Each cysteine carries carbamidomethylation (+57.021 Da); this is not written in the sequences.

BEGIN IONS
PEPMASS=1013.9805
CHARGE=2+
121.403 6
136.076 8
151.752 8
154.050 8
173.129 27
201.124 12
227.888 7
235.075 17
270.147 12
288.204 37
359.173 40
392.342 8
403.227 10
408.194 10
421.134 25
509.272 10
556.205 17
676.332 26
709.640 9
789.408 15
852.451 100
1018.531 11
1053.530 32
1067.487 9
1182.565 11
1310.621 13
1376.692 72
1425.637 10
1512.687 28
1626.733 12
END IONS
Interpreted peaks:
y2	288.204
y3	403.227
y6	676.332
y7	789.408
y9	1053.530
y10	1182.565
y11	1310.621
y12	1425.637
y13	1512.687
y14	1626.733
b2	201.124
b3-H2O	270.147
a2	173.129
imm. Y	136.076
Plausible peptides: {"SISLNSDQETYLSADDLR": "99%"}
Formula: C84H135N23O35; Precursor mass error: -1.3 ppm; Matched intensity: 41%; Bond coverage: 11 of 17; Termini: one end was not made by the enzyme; Residues whose order the peaks leave open: S1-I2, S3-L4, T10-Y11, S13-D15, L17-R18

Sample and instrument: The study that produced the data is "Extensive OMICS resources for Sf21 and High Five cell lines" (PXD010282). Species in the dataset: Spodoptera frugiperda and Trichoplusia ni. Recorded for this sample: strain: High Five; material: cells; extract: tryptic peptides, high pH reversed-phase prefractionated; method: MaxQuant Andromeda peak list, HCD FTMS. The proteins underwent trypsin digestion. Fragment m/z values are singly charged equivalents where a charge could be assigned, and as recorded otherwise.